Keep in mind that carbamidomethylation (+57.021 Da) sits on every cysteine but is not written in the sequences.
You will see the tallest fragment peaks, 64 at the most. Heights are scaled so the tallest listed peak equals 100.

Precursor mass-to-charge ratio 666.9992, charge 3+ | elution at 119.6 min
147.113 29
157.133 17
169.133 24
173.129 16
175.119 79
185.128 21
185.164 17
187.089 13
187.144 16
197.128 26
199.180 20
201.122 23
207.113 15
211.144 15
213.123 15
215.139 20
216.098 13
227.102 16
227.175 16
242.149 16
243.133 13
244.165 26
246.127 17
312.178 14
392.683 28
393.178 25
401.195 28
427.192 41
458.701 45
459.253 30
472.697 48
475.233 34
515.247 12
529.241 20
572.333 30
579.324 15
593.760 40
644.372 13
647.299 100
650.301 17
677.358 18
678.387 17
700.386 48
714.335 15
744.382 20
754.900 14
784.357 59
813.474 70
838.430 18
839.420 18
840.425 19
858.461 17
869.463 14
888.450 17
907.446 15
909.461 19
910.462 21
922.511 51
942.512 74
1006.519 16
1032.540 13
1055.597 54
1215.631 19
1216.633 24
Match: RMMLDHCLELQLFHR
Confidence in the match: 99%
Lower-ranked matches: none in contention
Formula: C86H139N27O22S3
Mass error: +0.4 ppm
Explained intensity: 47%
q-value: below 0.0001
Organism: Mus musculus
Residues whose order the peaks leave open: R1-D5, L12-F13
Peak assignments:
m/z 175.12: y1
m/z 215.14: internal-LE-CO
m/z 242.15: internal-LQ
m/z 243.13: internal-LE
m/z 312.18: y2
m/z 392.68: b6(2+)
m/z 472.70: b7(2+)
m/z 515.25: b4-NH3
m/z 529.24: b8(2+)
m/z 572.33: y4
m/z 593.76: b9(2+)
m/z 647.30: b5
m/z 650.30: b10(2+)
m/z 700.39: y5
m/z 714.34: b11(2+)
m/z 784.36: b6
m/z 813.47: y6
m/z 942.51: y7
m/z 1055.60: y8
m/z 1215.63: y9
m/z 1216.63: y9 isotope

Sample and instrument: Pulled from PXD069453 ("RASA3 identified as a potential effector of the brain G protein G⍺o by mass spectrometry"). In terms of species, the sample is from Mus musculus. Conditions of this sample: material: whole brain lysate immunoprecipitate; treatment: anti-Gαo IP, GTPγS; dose: 100 µM nucleotide; extract: gel plug in-gel tryptic digest. Digestion protease: trypsin. Instrument = Q Exactive Plus; fragmentation = HCD.